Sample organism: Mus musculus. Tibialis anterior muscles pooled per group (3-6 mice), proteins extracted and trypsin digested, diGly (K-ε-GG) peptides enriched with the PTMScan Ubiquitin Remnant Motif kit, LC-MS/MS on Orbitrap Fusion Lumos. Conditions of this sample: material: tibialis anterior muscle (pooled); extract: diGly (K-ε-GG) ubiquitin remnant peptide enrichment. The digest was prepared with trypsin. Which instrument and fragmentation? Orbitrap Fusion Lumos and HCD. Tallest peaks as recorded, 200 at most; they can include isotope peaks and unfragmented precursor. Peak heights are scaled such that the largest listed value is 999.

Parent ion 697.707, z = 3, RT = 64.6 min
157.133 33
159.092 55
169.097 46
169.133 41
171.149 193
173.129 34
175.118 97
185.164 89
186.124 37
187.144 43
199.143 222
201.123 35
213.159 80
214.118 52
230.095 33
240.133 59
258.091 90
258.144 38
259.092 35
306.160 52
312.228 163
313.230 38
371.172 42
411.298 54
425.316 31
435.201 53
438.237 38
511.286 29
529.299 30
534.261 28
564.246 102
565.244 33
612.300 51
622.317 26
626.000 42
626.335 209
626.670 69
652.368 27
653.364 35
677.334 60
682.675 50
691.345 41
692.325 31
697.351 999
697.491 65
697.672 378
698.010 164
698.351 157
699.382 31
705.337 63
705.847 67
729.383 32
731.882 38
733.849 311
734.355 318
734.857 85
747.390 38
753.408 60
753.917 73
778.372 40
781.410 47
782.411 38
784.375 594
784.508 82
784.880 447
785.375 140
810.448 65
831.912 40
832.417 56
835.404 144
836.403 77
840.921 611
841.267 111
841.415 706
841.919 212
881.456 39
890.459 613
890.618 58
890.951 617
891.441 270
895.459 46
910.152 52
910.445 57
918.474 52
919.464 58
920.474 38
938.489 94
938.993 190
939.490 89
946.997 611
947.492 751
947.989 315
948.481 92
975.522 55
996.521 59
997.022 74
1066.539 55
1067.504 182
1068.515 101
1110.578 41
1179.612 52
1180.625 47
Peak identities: 175.12 y1 +R, 306.16 y2 +M, 1067.50 y10, 534.26 y10^2+, 612.30 y11^2+ +R, 705.34 y12^2+ +W, 733.85 y13^2+ +G, 784.38 y14^2+ +T, 840.92 y15^2+ +L, 890.46 y16^2+ +V, 947.00 y17^2+ +I, 996.52 y18^2+ +V, 199.14 b2 +VV, 312.23 b3 +I, 411.30 b4 +V, 831.91 y15-H2O^2+, 832.42 y15-NH3^2+, 881.46 y16-H2O^2+, 938.49 y17-NH3^2+, 653.36 b13-NH3^2+, 171.15 a2, 185.16 internal-VI-CO, 213.16 internal-VI, 159.09 imm W, 313.23 b3 iso1, 734.36 y13^2+ iso1, 734.86 y13^2+ iso2, 784.88 y14^2+ iso1, 785.38 y14^2+ iso2, 938.99 y17-NH3^2+ iso1, 939.49 y17-NH3^2+ iso2, 947.49 y17^2+ iso1, 947.99 y17^2+ iso2, 997.02 y18^2+ iso1, 1068.52 y10 iso1
Proposed peptides:
  VVIVLTGWRPGSGFTNTMR (confidence 99%)
Mods: none | Chemical formula: C94H151N27O25S | Calculated monoisotopic mass: 2090.1095 Da | Intensity explained: 51% | Bond coverage: 11 of 18 | Protein: Pyruvate kinase PKM (Pkm, P52480) | Precursor neutral mass: 2090.099 Da